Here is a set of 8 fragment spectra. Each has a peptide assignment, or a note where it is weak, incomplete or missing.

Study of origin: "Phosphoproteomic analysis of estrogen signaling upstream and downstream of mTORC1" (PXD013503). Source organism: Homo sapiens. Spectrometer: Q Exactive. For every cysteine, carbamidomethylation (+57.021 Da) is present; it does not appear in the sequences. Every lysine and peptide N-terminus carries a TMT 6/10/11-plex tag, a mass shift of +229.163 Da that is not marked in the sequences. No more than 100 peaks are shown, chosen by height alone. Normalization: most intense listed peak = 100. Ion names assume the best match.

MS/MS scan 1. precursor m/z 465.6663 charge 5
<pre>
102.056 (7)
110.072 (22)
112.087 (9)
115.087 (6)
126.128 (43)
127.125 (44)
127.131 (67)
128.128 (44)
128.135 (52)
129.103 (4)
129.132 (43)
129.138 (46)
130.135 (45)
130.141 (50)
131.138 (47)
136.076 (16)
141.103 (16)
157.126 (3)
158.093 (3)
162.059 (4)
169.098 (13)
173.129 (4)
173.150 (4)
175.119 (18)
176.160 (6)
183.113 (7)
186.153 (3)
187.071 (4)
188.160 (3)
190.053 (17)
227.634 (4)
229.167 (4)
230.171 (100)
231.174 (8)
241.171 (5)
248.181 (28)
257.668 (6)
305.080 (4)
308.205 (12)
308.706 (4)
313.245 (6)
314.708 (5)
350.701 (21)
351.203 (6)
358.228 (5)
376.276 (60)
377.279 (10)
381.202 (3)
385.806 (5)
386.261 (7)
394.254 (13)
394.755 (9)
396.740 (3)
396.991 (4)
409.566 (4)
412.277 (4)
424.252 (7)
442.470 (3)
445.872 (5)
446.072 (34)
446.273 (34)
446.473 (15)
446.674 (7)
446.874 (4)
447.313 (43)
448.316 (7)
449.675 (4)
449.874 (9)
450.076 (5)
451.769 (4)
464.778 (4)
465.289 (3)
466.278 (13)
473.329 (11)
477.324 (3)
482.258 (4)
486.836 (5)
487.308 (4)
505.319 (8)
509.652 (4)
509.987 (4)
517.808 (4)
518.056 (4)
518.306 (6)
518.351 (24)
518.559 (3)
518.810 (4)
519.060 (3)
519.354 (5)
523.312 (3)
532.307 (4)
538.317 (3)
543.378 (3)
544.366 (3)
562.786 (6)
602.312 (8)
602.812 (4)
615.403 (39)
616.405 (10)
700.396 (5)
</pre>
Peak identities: y1 376.28 | y2 447.31 | y3 518.35 | y4 615.40 | y4^2 308.21 | y5^2 486.84 | y6^2 543.38 | b1 358.23 | b2^2 257.67 | b4 700.40 | b4^2 350.70 | p-98^5 446.07 | imm. E 102.06 | imm. R-17 112.09 | whole tag 230.17 | tag reporter 126.13 | tag reporter 127.13 | tag reporter 127.13 | tag reporter 128.13 | tag reporter 128.14 | tag reporter 129.13 | tag reporter 129.14 | tag reporter 130.14 | tag reporter 130.14 | tag reporter 131.14 | whole tag 13C 231.17 | y4^2 13C 308.71 | b4^2 13C 351.20 | y1 13C 377.28 | p-98^5 13C 446.27 | p-98^5 13C2 446.47 | p-98^5 13C3 446.67 | y2 13C 448.32 | y4 13C 616.41
Ranked matches: {"QRADSRES[+79.9663]LKPAAK": "weak, 55%", "QRADS[+79.9663]RESLKPAAK": "weak, 40%"}
Same sequence; the site is what is uncertain.

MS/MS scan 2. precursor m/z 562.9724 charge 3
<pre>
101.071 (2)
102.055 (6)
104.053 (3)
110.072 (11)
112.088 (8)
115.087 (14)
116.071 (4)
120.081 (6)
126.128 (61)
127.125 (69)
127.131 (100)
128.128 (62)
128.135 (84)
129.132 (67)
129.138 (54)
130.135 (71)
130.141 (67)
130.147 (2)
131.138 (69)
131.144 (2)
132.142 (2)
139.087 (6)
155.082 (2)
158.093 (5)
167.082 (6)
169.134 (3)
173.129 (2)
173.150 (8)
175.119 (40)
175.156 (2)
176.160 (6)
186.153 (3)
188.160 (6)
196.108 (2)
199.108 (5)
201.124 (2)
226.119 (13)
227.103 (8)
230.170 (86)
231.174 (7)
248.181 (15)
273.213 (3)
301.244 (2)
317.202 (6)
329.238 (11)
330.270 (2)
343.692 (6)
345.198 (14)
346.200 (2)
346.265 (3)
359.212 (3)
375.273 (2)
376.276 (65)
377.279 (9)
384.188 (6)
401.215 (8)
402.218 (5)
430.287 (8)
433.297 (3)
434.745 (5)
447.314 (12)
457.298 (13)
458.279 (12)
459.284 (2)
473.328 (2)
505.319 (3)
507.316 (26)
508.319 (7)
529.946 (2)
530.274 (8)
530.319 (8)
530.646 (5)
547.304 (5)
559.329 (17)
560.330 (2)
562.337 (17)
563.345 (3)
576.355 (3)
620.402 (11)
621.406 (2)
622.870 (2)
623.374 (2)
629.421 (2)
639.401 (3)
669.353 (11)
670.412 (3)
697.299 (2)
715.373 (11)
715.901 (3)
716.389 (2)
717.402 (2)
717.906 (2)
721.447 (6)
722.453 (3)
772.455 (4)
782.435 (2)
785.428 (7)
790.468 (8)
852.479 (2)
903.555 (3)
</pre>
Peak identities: y1 376.28 | y2 507.32 | y3 620.40 | y4 721.45 | b1 345.20 | b3 530.27 | b4^2 343.69 | y5-98 790.47 | y6-98 903.56 | y9-98^2 622.87 | b4-17 669.35 | b5-17 782.44 | b6-98^2 434.75 | a1 317.20 | p-98^3 530.32 | imm. Q 101.07 | imm. M 104.05 | imm. R-17 112.09 | whole tag 230.17 | tag reporter 126.13 | tag reporter 127.13 | tag reporter 127.13 | tag reporter 128.13 | tag reporter 128.14 | tag reporter 129.13 | tag reporter 129.14 | tag reporter 130.14 | tag reporter 130.14 | tag reporter 130.15 | tag reporter 131.14 | tag reporter 131.14 | tag reporter 13C 132.14 | whole tag 13C 231.17 | b1 13C 346.20 | y1 13C 377.28 | y2 13C 508.32 | p-98^3 13C 530.65 | y3 13C 621.41 | y9-98^2 13C 623.37 | y4 13C 722.45
Ranked matches: {"DGQRLS[+79.9663]TLMK": "very strong, 99%"}

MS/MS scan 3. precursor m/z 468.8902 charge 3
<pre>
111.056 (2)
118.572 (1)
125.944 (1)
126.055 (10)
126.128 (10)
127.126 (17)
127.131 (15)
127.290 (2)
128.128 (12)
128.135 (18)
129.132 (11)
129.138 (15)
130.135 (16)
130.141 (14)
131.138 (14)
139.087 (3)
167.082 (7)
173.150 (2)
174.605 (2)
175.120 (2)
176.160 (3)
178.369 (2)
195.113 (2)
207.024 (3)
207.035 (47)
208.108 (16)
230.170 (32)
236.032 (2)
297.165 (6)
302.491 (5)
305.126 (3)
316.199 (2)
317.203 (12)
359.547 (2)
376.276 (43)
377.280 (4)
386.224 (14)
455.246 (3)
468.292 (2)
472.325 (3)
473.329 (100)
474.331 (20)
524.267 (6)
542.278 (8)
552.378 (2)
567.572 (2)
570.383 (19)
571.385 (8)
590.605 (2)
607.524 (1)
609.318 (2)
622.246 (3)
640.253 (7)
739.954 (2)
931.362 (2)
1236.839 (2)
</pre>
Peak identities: y1 376.28 | y2 473.33 | y3 570.38 | b1 317.20 | y3-18 552.38 | b2-98 386.22 | b4-98 640.25 | internal PP 195.11 | whole tag 230.17 | tag reporter 126.13 | tag reporter 127.13 | tag reporter 127.13 | tag reporter 128.13 | tag reporter 128.14 | tag reporter 129.13 | tag reporter 129.14 | tag reporter 130.14 | tag reporter 130.14 | tag reporter 131.14 | y1 13C 377.28 | y2 13C 474.33 | y3 13C 571.39
Ranked matches: {"SS[+79.9663]SS[+79.9663]PPPK": "weak, 60%", "SSS[+79.9663]S[+79.9663]PPPK": "very weak, 25%", "SS[+79.9663]S[+79.9663]SPPPK": "very weak, 10%"}
Same sequence; the site is what is uncertain.

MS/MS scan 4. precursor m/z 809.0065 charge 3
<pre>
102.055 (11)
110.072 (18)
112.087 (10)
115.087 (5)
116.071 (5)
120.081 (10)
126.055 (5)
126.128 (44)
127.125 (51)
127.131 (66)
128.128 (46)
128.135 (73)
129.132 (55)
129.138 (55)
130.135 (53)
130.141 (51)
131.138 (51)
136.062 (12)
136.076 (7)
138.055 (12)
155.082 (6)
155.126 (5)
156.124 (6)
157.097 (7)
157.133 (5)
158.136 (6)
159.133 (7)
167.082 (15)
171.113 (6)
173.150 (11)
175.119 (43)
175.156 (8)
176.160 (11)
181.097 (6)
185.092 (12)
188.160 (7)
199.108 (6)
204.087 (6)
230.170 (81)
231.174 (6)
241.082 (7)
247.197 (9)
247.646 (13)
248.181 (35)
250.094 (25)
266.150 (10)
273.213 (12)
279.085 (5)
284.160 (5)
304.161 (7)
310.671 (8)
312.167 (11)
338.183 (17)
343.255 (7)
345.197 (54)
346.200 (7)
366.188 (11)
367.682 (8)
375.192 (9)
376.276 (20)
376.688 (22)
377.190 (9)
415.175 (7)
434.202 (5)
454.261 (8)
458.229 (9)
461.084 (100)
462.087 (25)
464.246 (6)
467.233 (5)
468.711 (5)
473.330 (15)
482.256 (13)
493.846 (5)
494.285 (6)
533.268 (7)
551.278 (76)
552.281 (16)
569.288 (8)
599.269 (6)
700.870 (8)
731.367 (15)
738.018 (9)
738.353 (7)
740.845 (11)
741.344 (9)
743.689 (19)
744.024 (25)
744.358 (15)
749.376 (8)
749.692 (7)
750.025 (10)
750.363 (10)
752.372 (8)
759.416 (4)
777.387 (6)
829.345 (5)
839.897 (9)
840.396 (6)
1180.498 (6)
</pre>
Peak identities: y1 175.12 | y2 338.18 | y3 494.29 | y3^2 247.65 | y4^2 312.17 | y5 752.37 | y5^2 376.69 | y6^2 434.20 | b1 345.20 | b2 482.26 | y5-18^2 367.68 | y7-98^2 468.71 | y9-98^2 599.27 | y12-98^2 740.85 | y14-98^2 839.90 | b2-18 464.25 | b3-98 551.28 | b5-98 749.38 | b5-18 829.35 | b5-98^2 375.19 | b5-18^2 415.18 | b7-98^2 467.23 | a2 454.26 | internal PSV-18 266.15 | internal PSV 284.16 | imm. E 102.06 | imm. H 110.07 | imm. R-17 112.09 | imm. F 120.08 | imm. Y 136.08 | whole tag 230.17 | tag reporter 126.13 | tag reporter 127.13 | tag reporter 127.13 | tag reporter 128.13 | tag reporter 128.14 | tag reporter 129.13 | tag reporter 129.14 | tag reporter 130.14 | tag reporter 130.14 | tag reporter 131.14 | whole tag 13C 231.17 | b1 13C 346.20 | y5^2 13C 377.19 | b3-98 13C 552.28 | y12-98^2 13C 741.34 | y14-98^2 13C 840.40
Ranked matches: {"DHS[+79.9663]PTPSVFNS[+79.9663]DEERYR": "strong, 85%", "DHSPT[+79.9663]PSVFNS[+79.9663]DEERYR": "very weak, 10%"}
Same sequence; the site is what is uncertain.

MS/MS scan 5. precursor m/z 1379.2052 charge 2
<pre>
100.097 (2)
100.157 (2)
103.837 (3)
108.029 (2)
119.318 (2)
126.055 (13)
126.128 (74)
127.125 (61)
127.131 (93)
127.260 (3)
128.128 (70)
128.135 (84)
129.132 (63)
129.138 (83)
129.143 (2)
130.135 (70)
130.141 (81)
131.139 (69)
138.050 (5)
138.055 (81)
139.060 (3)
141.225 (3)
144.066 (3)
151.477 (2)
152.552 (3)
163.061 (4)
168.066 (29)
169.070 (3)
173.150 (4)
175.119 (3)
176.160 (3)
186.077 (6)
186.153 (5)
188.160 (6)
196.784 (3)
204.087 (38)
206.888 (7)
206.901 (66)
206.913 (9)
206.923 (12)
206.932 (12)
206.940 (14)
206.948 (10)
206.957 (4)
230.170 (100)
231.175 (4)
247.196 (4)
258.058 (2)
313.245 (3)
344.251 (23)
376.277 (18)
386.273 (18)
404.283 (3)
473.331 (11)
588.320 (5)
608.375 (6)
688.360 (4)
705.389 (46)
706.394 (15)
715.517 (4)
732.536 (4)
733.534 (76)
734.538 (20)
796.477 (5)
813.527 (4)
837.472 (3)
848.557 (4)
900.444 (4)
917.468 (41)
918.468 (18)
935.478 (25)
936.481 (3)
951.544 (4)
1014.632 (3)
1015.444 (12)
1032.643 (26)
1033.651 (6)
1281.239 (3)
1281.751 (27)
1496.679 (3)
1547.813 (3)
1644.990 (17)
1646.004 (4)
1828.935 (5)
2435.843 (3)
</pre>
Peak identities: y1 376.28 | y2 733.53 | y3 848.56 | y5 1032.64 | b1 386.27 | b6 1015.44 | y2-18 715.52 | y5-18 1014.63 | y9-98 1644.99 | b4-98 705.39 | b6-98 917.47 | a3 608.38 | whole tag 230.17 | tag reporter 126.13 | tag reporter 127.13 | tag reporter 127.13 | tag reporter 128.13 | tag reporter 128.14 | tag reporter 129.13 | tag reporter 129.14 | tag reporter 129.14 | tag reporter 130.14 | tag reporter 130.14 | tag reporter 131.14 | whole tag 13C 231.18 | b4-98 13C 706.39 | y2 13C 734.54 | b6-98 13C 918.47 | y5 13C 1033.65 | y9-98 13C 1646.00
Ranked matches: {"RSYS[+79.9663]PDGKES[+79.9663]PSDKK": "moderate, 80%", "RS[+79.9663]YSPDGKES[+79.9663]PSDKK": "very weak, 10%"}
Same sequence; the site is what is uncertain.

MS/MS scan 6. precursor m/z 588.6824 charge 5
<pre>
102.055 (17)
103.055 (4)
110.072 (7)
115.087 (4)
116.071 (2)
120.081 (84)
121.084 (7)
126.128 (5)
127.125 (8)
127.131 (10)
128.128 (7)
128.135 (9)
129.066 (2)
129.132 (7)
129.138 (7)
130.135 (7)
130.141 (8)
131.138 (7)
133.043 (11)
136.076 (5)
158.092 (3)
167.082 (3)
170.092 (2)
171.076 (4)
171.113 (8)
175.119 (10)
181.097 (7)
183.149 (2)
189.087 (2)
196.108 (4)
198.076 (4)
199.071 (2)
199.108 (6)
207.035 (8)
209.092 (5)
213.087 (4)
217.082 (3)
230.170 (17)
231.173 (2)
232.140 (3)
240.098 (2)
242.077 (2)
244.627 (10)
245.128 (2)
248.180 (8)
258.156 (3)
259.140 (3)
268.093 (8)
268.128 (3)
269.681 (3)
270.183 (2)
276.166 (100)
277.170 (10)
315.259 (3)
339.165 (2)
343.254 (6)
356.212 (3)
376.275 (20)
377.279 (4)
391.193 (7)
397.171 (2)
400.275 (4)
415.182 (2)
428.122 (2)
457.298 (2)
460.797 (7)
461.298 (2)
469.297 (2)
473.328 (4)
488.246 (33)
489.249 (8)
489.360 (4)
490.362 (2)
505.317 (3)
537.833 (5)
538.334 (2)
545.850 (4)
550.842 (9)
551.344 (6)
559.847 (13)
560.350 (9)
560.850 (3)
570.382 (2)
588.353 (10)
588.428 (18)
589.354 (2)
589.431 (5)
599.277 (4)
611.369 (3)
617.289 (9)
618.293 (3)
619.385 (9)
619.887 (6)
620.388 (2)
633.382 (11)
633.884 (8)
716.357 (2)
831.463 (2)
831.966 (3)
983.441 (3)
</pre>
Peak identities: -
Ranked matches: unassigned

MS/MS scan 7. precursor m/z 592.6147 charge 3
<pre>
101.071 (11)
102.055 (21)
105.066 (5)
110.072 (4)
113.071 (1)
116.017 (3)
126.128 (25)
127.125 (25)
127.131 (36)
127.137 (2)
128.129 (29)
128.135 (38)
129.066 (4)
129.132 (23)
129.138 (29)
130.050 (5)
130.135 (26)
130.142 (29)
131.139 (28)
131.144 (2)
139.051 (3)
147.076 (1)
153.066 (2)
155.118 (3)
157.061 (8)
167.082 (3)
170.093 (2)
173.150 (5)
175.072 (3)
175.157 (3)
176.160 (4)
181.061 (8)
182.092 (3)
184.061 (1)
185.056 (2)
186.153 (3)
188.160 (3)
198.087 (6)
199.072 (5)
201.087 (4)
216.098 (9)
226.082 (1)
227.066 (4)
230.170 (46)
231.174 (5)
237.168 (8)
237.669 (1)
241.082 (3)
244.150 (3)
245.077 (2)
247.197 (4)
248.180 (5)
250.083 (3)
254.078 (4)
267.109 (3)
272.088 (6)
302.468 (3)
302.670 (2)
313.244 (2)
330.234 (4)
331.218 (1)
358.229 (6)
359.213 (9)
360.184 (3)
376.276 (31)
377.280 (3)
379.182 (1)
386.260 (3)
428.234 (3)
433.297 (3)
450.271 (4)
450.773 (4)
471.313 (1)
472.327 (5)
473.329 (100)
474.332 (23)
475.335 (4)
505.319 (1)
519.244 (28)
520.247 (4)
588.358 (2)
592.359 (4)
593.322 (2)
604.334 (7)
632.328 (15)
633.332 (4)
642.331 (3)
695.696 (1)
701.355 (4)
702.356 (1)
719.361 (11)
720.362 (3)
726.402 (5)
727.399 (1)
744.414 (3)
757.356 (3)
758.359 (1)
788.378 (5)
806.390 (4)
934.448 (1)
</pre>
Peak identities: y1 376.28 | y2 473.33 | y2^2 237.17 | y3 588.36 | b1 359.21 | b2 519.24 | b3 632.33 | b4 719.36 | b5 806.39 | b6 934.45 | y5-98 744.41 | b4-18 701.36 | b5-18 788.38 | a1 331.22 | a3 604.33 | internal SS-28 147.08 | internal SS-18 157.06 | internal SS 175.07 | internal SQ-18 198.09 | internal SQ 216.10 | imm. Q 101.07 | imm. E 102.06 | whole tag 230.17 | tag reporter 126.13 | tag reporter 127.13 | tag reporter 127.13 | tag reporter 127.14 | tag reporter 128.13 | tag reporter 128.14 | tag reporter 129.13 | tag reporter 129.14 | tag reporter 130.14 | tag reporter 130.14 | tag reporter 131.14 | tag reporter 131.14 | whole tag 13C 231.17 | y2^2 13C 237.67 | y1 13C 377.28 | y2 13C 474.33 | y2 13C2 475.34 | b2 13C 520.25 | b3 13C 633.33 | b4-18 13C 702.36 | b4 13C 720.36
Ranked matches: {"ECISSQS[+79.9663]SDPK": "weak, 50%", "ECISSQSS[+79.9663]DPK": "weak, 45%"}
Same sequence; the site is what is uncertain.

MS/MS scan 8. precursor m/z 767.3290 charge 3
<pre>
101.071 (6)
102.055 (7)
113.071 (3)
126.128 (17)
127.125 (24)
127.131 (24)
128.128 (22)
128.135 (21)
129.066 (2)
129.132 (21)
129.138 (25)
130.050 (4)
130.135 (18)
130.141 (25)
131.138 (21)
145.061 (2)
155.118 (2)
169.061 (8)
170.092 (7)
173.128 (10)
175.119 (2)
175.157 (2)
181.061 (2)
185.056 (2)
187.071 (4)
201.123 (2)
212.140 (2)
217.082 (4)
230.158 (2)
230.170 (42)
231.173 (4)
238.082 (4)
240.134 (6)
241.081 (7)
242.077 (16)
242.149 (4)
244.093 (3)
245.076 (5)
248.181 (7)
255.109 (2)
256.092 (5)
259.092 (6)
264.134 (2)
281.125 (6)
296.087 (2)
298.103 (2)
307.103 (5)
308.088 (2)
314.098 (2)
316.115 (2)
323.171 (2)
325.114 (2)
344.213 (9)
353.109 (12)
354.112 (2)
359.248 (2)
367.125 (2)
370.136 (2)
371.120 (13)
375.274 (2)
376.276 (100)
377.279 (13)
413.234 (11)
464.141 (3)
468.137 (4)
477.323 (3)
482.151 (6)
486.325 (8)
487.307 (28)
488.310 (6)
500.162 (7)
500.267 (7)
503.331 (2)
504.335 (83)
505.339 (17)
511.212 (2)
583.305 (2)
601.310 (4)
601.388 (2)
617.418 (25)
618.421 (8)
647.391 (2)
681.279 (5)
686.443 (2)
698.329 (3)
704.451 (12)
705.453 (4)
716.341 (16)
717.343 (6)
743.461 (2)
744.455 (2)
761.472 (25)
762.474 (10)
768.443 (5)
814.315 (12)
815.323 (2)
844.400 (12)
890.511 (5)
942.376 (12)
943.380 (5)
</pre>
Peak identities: y1 376.28 | y2 504.34 | y3 617.42 | y4 704.45 | y5 761.47 | y6 890.51 | b1 344.21 | b2 511.21 | b5 814.32 | b6 942.38 | y1-17 359.25 | y2-18 486.33 | y2-17 487.31 | y4-18 686.44 | y5-18 743.46 | b2-98 413.23 | b3-98 500.27 | b4-98 601.31 | b4-18 681.28 | b5-98 716.34 | b6-98 844.40 | internal GS 145.06 | internal EG-18 169.06 | internal SL-28 173.13 | internal EG 187.07 | internal SL 201.12 | internal TD 217.08 | internal EE-18 241.08 | internal LQ 242.15 | internal DQ 244.09 | internal DE 245.08 | internal EE 259.09 | internal EEG-18 298.10 | internal EEG 316.12 | imm. Q 101.07 | imm. E 102.06 | whole tag 230.17 | tag reporter 126.13 | tag reporter 127.13 | tag reporter 127.13 | tag reporter 128.13 | tag reporter 128.14 | tag reporter 129.13 | tag reporter 129.14 | tag reporter 130.14 | tag reporter 130.14 | tag reporter 131.14 | whole tag 13C 231.17 | y1 13C 377.28 | y2-17 13C 488.31 | y2 13C 505.34 | y3 13C 618.42 | y4 13C 705.45 | b5-98 13C 717.34 | y5-18 13C 744.46 | y5 13C 762.47 | b5 13C 815.32 | b6 13C 943.38
Ranked matches: {"NS[+79.9663]STDQGS[+79.9663]DEEGSLQK": "strong, 95%"}